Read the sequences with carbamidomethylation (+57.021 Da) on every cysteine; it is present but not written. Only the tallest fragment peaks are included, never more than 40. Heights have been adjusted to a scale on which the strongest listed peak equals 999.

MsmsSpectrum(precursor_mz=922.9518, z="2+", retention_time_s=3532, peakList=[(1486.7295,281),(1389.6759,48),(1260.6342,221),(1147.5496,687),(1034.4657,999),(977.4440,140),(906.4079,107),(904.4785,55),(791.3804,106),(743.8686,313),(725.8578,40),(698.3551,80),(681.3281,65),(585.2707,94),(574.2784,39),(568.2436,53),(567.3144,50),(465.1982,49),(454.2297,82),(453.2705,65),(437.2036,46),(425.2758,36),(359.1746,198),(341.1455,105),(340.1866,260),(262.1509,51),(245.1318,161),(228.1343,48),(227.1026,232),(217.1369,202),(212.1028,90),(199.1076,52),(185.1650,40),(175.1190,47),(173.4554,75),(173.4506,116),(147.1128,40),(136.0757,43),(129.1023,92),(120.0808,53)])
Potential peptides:
  MLNPEILGADH(ox)YNVSR, 70%
  something unlisted, 30%
Neutral mass: 1843.889 Da
Peak annotations: 175.1190 = y1 | 262.1509 = y2 | 791.3804 = y6 | 906.4079 = y7 | 977.4440 = y8 | 1034.4657 = y9 | 1147.5496 = y10 | 574.2784 = y10²⁺ | 1260.6342 = y11 | 1389.6759 = y12 | 1486.7295 = y13 | 743.8686 = y13²⁺ | 245.1318 = b2 | 359.1746 = b3 | 585.2707 = b5 | 698.3551 = b6 | 568.2436 = b5-NH3 | 681.3281 = b6-NH3 | 217.1369 = a2 | 199.1076 = int PE-CO | 212.1028 = int NP | 227.1026 = int PE | 228.1343 = int LN | 340.1866 = int PEI | 341.1455 = int NPE | 453.2705 = int PEIL | 454.2297 = int LNPE | 136.0757 = immonium Y

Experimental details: The study covers Sulfurospirillum multivorans and Sulfurospirillum cavolei NBRC 109482. Sample conditions: material: cells; extract: crude extract, short SDS gel cleanup. The protein sample was treated with trypsin for digestion. MS2 spectra: HCD, acquired on Orbitrap Fusion.